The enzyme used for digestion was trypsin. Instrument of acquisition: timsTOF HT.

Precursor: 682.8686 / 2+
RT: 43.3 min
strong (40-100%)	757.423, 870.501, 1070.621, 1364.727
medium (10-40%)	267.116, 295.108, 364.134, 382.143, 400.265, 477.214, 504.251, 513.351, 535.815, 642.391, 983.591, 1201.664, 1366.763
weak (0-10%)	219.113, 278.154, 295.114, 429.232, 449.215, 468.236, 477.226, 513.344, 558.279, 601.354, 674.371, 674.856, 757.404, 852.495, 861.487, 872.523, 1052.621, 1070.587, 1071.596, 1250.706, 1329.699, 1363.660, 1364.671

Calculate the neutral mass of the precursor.
1363.723 Da [(m/z − 1.00728) × 2].

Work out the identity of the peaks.
400.27	y3 +PKR
513.35	y4 +L
642.39	y5 +E
757.42	y6 +D
870.50	y7 +L
983.59	y8 +I
1070.62	y9 +S
535.82	y9++
1201.66	y10 +M
295.11	b2 +YM
382.14	b3 +S
852.50	y7-H2O
1052.62	y9-H2O
364.13	b3-H2O
477.21	b4-H2O
267.12	a2
1364.73	p
429.23	internal SILD

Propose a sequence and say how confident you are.
YMSILDELPKR 99%

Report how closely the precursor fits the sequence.
The mass error is +4.2 ppm, as the calculated m/z is 682.8658.

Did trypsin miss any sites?
1, located after K10.